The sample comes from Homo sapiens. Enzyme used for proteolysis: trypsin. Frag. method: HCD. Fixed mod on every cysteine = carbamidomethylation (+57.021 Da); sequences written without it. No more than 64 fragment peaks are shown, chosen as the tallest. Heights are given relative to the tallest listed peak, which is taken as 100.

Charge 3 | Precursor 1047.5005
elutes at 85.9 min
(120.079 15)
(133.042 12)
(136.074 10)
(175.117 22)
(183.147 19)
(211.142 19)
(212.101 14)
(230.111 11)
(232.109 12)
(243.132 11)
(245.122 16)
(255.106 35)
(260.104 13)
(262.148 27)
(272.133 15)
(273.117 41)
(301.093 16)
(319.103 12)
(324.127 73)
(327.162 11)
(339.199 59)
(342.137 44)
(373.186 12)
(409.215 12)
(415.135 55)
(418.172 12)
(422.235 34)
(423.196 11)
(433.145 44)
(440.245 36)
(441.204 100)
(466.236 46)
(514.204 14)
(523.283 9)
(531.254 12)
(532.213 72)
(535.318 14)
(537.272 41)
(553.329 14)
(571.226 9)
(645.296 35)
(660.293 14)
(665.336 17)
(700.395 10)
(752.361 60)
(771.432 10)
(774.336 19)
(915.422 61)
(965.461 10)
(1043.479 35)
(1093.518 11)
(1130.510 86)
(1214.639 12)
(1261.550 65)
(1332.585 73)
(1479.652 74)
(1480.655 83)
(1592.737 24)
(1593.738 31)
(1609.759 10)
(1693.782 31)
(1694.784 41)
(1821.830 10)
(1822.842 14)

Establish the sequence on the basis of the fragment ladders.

The precursor has m/z 1047.5005 and charge 3+, which gives a neutral mass of 3139.480 Da.

The y series is read from the C-terminus and starts from water plus a proton (19.018):
y1 175.117: +156.099 = R
y2 262.148: +87.031 = S
y3 409.215: +147.067 = F
y4 466.236: +57.021 = G
y5 537.272: +71.036 = A
y6 665.336: +128.064 = Q
y7 752.361: +87.025 = S
y8 915.422: +163.061 = Y
y9 1043.479: +128.057 = Q
y10 1130.510: +87.031 = S
y11 1261.550: +131.040 = M
y12 1332.585: +71.035 = A
y13 1479.652: +147.067 = F
y14 1592.737: +113.085 = L/I
y15 1693.782: +101.045 = T
y16 1821.830: +128.048 = Q
Last y -> MH+ (whole peptide): 1318.66 = an unread stretch

The b series is read from the N-terminus and starts from a proton (1.007):
b ion 273.117: +272.110 = an unread stretch
b ion 433.145: +160.028 = C(+57.02)
b ion 532.213: +99.068 = V
b ion 645.296: +113.083 = L/I
b ion 774.336: +129.040 = E

Joining the ladders at b 774.336 and y 1821.830: 545.33 = an unread stretch

Sequence with mass gaps: <272.110>CVLE<545.33>QTLFAMSQYSQAGFSR. Leu and Ile weigh the same, so both are written L.

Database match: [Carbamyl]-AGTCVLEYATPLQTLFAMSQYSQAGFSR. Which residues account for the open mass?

272.110 Da is [Carbamyl]-AGT, whose residues add up to 272.112.
545.33 Da is YATPL, whose residues add up to 545.285.
Whole peptide: calculated 3139.474 Da, measured 3139.480.

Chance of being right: 0.99
Fragment ions:
  175.117 y1
  262.148 y2
  409.215 y3
  466.236 y4
  537.272 y5
  665.336 y6
  752.361 y7
  915.422 y8
  1043.479 y9
  1130.510 y10
  1261.550 y11
  1332.585 y12
  1479.652 y13
  1592.737 y14
  1693.782 y15
  1821.830 y16
  273.117 b3
  433.145 b4
  532.213 b5
  645.296 b6
  774.336 b7
  1093.518 y20-H2O^2+
  255.106 b3-H2O
  415.135 b4-H2O
  514.204 b5-H2O
  245.122 a3
  183.147 internal PL-CO
  211.142 internal PL
  212.101 internal QT-H2O
  230.111 internal QT
  232.109 internal CV-CO
  243.132 internal LE
  260.104 internal CV
  301.093 internal GTC-H2O
  319.103 internal GTC
  339.199 internal PLQ
  373.186 internal CVL
  418.172 internal GTCV
  440.245 internal TPLQ
  553.329 internal PLQTL
  700.395 internal PLQTLF
  120.079 imm. F
  133.042 imm. C(cam)
  136.074 imm. Y
  1480.655 y13 iso1
  1593.738 y14 iso1
  1694.784 y15 iso1
  1822.842 y16 iso1